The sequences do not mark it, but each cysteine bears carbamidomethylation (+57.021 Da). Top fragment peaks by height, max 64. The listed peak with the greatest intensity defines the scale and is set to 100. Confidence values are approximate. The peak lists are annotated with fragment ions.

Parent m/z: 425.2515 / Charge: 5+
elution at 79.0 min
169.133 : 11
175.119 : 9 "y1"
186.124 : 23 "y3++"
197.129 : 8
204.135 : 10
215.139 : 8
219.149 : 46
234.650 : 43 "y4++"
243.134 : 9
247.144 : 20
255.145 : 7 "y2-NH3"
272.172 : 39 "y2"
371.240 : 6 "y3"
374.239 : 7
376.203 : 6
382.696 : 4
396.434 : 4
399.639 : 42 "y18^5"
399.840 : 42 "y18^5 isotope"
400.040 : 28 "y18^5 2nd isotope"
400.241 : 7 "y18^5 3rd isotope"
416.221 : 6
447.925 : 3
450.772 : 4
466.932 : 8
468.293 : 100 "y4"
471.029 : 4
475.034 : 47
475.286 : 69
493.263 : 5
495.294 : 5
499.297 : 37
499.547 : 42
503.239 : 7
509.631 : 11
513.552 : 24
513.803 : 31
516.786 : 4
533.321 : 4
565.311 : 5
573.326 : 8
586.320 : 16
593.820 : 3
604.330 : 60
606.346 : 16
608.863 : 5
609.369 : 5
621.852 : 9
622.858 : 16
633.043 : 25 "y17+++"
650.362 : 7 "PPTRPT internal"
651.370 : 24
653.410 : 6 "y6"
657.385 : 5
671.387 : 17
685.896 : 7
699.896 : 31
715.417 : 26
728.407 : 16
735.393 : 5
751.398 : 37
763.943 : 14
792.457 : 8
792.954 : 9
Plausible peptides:
  AGPPTRPTPRPELVGKPVPR | 0.90
PTMs: none
Calculated monoisotopic mass: 2121.2171 Da
Precursor mass error: +1.9 ppm
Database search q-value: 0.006

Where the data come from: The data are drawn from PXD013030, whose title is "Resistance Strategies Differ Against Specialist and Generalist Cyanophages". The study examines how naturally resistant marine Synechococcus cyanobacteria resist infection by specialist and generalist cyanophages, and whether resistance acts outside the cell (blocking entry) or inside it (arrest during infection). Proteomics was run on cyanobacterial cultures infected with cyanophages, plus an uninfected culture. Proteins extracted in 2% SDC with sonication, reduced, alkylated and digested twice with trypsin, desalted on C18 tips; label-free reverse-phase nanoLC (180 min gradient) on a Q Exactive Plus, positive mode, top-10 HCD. Conditions of this sample: organism: Synechococcus; treatment: cyanophage infection. The proteins were cleaved with trypsin. Which fragmentation method? HCD.